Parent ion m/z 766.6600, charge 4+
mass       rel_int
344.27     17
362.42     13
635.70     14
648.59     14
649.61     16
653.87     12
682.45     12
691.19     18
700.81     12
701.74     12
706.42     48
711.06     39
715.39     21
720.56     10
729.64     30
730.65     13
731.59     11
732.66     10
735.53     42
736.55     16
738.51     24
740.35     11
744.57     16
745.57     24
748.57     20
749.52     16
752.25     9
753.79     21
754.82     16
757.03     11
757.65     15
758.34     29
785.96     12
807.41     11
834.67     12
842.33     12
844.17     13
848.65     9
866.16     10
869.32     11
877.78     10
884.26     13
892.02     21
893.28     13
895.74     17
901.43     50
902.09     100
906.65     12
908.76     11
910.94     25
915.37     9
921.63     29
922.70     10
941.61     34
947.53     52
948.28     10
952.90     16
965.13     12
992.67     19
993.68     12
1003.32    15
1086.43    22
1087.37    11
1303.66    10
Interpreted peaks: 344.27 b3-H2O; 362.42 b3; 635.70 y18 3+; 648.59 y6; 649.61 b12 2+; 691.19 y13 2+; 735.53 y7; 736.55 y7 isotope; 748.57 y14 2+; 758.34 y22 3+; 807.41 y23 3+; 834.67 y8; 842.33 b16 2+; 848.65 y16 2+; 884.26 y17 2+; 893.28 b8; 906.65 b17 2+; 921.63 y9; 922.70 y9 isotope; 947.53 y27 3+; 952.90 y18 2+; 992.67 y10; 993.68 y10 isotope; 1086.43 y21 2+; 1303.66 y25 2+
Proposed peptide: SHHPADFTPAVHASLDKFLASVSTVLTSK
Confidence: uncertain
Competing matches: SHHPADFTPAVHASLDKFIASVSTVLTSK [uncertain]
The I/L forms fit the peaks equally well.

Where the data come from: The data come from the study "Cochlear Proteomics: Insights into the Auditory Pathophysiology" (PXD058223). Species sampled: Mus musculus. Cochlear proteomes of adult mice with normal hearing and with noise-induced hearing loss (after 130 dB SPL white noise) were compared, with neonatal mice as a third group. The aim was to find proteins and pathways linked to hearing loss and regeneration. Peptides were produced with trypsin as the protease. Run on LTQ Orbitrap Velos, fragmented with CID. Low-resolution MS/MS; allow 0.5 m/z on fragment masses.